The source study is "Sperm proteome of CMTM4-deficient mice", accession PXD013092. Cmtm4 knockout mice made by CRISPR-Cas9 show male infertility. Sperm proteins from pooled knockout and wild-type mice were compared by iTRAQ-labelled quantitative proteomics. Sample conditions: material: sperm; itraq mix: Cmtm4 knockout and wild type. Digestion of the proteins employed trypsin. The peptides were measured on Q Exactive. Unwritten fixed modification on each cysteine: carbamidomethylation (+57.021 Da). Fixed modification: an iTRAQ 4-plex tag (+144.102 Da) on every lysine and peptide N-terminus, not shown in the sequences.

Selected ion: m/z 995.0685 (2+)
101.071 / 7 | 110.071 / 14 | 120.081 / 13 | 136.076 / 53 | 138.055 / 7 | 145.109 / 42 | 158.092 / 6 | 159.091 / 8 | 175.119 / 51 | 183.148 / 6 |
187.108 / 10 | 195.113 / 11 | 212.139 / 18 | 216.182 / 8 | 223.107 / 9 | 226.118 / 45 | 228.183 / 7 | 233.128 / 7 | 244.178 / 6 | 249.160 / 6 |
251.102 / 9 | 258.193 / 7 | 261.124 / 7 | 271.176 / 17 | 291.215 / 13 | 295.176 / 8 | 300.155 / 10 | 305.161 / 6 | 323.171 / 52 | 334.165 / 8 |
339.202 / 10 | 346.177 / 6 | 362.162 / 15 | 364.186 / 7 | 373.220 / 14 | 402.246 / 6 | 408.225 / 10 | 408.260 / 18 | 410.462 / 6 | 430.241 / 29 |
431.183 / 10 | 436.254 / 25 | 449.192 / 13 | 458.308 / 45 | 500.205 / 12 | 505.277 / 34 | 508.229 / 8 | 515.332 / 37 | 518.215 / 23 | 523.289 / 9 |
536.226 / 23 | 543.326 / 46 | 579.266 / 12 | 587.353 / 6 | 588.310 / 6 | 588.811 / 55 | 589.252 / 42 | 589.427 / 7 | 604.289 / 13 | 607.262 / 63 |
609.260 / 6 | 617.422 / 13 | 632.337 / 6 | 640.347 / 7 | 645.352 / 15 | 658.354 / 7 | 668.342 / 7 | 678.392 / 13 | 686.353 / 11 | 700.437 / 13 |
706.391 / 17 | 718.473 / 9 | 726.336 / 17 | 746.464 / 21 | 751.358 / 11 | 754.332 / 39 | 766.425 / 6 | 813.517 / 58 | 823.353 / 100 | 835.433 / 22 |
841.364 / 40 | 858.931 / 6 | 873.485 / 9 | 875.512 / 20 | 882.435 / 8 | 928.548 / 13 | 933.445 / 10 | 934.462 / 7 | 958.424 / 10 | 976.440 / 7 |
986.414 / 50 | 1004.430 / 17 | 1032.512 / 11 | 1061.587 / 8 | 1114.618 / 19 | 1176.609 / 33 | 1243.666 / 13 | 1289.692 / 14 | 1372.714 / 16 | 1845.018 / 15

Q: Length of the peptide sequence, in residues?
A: Number of residues: 14.

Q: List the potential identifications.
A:
#1 VTKEEWDIIEGLIR: 0.99

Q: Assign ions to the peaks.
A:
175.119	y1
458.308	y4
587.353	y5
700.437	y6
813.517	y7
928.548	y8
1114.618	y9
1243.666	y10
1372.714	y11
873.485	y13++
244.178	b1
617.422	b3
746.464	b4
875.512	b5
1061.587	b6
1176.609	b7
588.811	b7++
1289.692	b8
645.352	b8++
766.425	b10++
158.092	y1-NH3
271.176	y2-NH3
216.182	a1
589.427	a3
718.473	a4
300.155	int(IEG)
632.337	int(TKEE)
159.091	immonium W
145.109	tag ion

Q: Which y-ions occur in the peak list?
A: y1, y4, y5, y6, y7, y8, y9, y10, y11 and y13.